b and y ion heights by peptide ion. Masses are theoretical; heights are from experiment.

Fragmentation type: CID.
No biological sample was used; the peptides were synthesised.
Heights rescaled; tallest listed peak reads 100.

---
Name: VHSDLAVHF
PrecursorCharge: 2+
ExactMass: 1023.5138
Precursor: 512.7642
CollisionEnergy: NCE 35
mz: [166.086, 220.100, 237.135, 303.145, 324.167, 402.214, 430.225, 439.194, 463.230, 473.251, 552.278, 586.335, 623.315, 701.362, 722.383, 788.394, 859.442]
I: [6, 17, 61, 26, 6, 4, 74, 19, 60, 5, 4, 10, 14, 10, 31, 100, 2]
ann: ["y1", "b4++", "b2", "y2", "b3", "y3", "b8++", "b4", "y8++", "y4", "b5", "y5", "b6", "y6", "b7", "y7", "b8"]

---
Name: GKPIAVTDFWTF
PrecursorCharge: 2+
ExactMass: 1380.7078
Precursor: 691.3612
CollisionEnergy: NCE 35
mz: [267.134, 334.211, 396.261, 453.213, 465.258, 467.298, 558.298, 566.366, 600.282, 608.822, 662.850, 667.414, 715.309, 782.441, 816.356, 915.425, 929.509, 986.462, 1099.546, 1115.588, 1196.599, 1216.636]
I: [36, 5, 13, 12, 1, 18, 5, 100, 29, 48, 3, 28, 5, 18, 63, 21, 29, 18, 1, 87, 36, 17]
ann: ["y2", "b7++", "b4", "y3", "b9++", "b5", "b10++", "b6", "y4", "b11++", "y11++", "b7", "y5", "b8", "y6", "y7", "b9", "y8", "y9", "b10", "y10", "b11"]

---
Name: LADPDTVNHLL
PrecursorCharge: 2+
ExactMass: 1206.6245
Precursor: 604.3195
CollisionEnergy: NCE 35
mz: [185.128, 245.186, 298.182, 300.155, 382.245, 397.208, 454.745, 482.230, 496.288, 512.235, 538.772, 547.777, 595.356, 613.283, 696.404, 712.351, 811.431, 826.394, 908.484, 963.453, 1023.511, 1076.537, 1094.548]
I: [6, 2, 1, 31, 2, 2, 22, 9, 13, 52, 56, 9, 100, 4, 5, 6, 3, 2, 51, 3, 33, 3, 3]
ann: ["b2", "y2", "y5++", "b3", "y3", "b4", "y8++", "b9++", "y4", "b5", "b10++", "y10++", "y5", "b6", "y6", "b7", "y7", "b8", "y8", "b9", "y9", "b10", "y10"]

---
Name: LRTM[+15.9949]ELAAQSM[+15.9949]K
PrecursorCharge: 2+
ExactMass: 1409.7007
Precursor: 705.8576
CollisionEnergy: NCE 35
mz: [632.805, 831.439, 902.476, 1030.535]
I: [100, 50, 50, 100]
ann: ["b11++", "b7", "b8", "b9"]

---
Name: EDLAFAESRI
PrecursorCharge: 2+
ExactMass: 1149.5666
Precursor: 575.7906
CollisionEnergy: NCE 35
mz: [245.077, 288.203, 358.161, 375.235, 397.214, 429.198, 453.756, 504.278, 510.243, 511.269, 647.304, 722.383, 776.346, 793.420, 863.378, 906.504, 1019.479, 1021.531]
I: [4, 4, 9, 23, 2, 7, 10, 21, 100, 72, 5, 24, 5, 7, 2, 5, 23, 4]
ann: ["b2", "y2", "b3", "y3", "y7++", "b4", "y8++", "y4", "b9++", "y9++", "b6", "y6", "b7", "y7", "b8", "y8", "b9", "y9"]

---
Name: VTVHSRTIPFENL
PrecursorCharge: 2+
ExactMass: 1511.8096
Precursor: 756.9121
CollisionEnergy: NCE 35
mz: [375.187, 437.251, 496.288, 522.256, 524.283, 569.822, 607.320, 619.309, 634.343, 656.854, 680.384, 691.365, 707.378, 732.393, 781.432, 894.516, 989.541, 991.568, 1076.573, 1138.637, 1213.632, 1267.679]
I: [2, 2, 2, 1, 2, 4, 9, 67, 23, 7, 3, 42, 4, 3, 3, 100, 2, 2, 8, 4, 2, 4]
ann: ["y3", "b4", "b9++", "y4", "b5", "b10++", "y10++", "y5", "b11++", "y11++", "b6", "b12++", "y12++", "y6", "b7", "b8", "y8", "b9", "y9", "b10", "y10", "b11"]

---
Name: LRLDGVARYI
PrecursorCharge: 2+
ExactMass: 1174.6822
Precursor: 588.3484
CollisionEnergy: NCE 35
mz: [270.192, 295.165, 383.277, 397.214, 441.269, 451.266, 498.303, 522.303, 531.806, 555.325, 621.372, 654.393, 678.393, 725.430, 793.420, 906.504]
I: [3, 2, 1, 2, 19, 2, 41, 13, 100, 3, 1, 5, 48, 4, 5, 13]
ann: ["b2", "y2", "b3", "y7++", "b8++", "y3", "b4", "y4", "y9++", "b5", "y5", "b6", "y6", "b7", "y7", "y8"]

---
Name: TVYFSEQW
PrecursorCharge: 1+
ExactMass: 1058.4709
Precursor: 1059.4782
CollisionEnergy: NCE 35
mz: [333.156, 364.187, 462.198, 511.255, 549.230, 598.287, 696.299, 727.330, 855.388, 859.362]
I: [7, 8, 3, 12, 13, 11, 34, 33, 100, 95]
ann: ["y2", "b3", "y3", "b4", "y4", "b5", "y5", "b6", "b7", "y6"]

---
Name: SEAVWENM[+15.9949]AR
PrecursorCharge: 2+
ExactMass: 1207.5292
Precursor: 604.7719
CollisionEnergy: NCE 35
mz: [217.082, 246.156, 288.119, 387.187, 393.191, 411.682, 461.216, 496.735, 507.234, 561.256, 573.267, 636.277, 702.309, 816.352, 822.356, 921.425, 963.388, 992.462, 1034.425]
I: [13, 3, 28, 26, 4, 8, 5, 19, 20, 3, 22, 29, 10, 1, 100, 13, 4, 12, 4]
ann: ["b2", "y2", "b3", "b4", "y3", "y6++", "y7++", "y8++", "y4", "y9++", "b5", "y5", "b6", "b7", "y6", "y7", "b8", "y8", "b9"]